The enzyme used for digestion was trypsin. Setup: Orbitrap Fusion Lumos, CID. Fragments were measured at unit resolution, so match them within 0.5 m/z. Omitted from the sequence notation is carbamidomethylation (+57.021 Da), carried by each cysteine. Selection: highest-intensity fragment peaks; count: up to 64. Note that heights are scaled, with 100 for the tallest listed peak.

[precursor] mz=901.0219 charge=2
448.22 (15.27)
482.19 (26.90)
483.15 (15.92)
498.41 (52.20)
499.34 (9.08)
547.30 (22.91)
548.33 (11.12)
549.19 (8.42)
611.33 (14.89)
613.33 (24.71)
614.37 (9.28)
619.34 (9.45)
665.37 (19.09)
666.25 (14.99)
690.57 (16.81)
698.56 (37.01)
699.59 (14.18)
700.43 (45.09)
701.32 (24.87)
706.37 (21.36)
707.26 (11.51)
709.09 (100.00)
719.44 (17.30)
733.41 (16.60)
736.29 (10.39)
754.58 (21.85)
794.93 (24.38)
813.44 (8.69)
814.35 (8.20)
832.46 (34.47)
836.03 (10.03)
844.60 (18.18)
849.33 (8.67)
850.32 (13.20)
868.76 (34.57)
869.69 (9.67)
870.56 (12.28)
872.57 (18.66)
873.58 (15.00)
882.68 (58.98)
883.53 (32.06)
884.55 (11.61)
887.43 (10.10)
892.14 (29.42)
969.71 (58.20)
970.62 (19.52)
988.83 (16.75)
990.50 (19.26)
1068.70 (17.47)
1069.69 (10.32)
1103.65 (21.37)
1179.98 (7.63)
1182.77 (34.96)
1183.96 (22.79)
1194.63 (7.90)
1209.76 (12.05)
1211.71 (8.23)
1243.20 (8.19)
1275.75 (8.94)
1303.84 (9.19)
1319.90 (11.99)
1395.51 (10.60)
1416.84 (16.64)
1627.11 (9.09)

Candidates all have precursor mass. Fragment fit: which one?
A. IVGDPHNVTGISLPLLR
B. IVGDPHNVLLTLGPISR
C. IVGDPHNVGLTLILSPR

A. Tally of matched b and y ions: 22 for A, 15 for B and 17 for C.

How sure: very strong
Annotated peaks:
709.09,y13^2
969.71,y9
498.41,y4
698.56,y6
1182.77,y11
868.76,y8
832.46,b8
892.14,precursor-18^2
482.19,b5
794.93,y15^2
1183.96,y11 isotope
1103.65,b11
970.62,y9 isotope
990.50,b10
844.60,y16^2
1068.70,y10
1416.84,y13
733.41,b7
699.59,y6 isotope
1319.90,y12
1069.69,y10 isotope
869.69,y8 isotope
619.34,b6
1303.84,b13
1627.11,b16
499.34,y4 isotope
1275.75,a13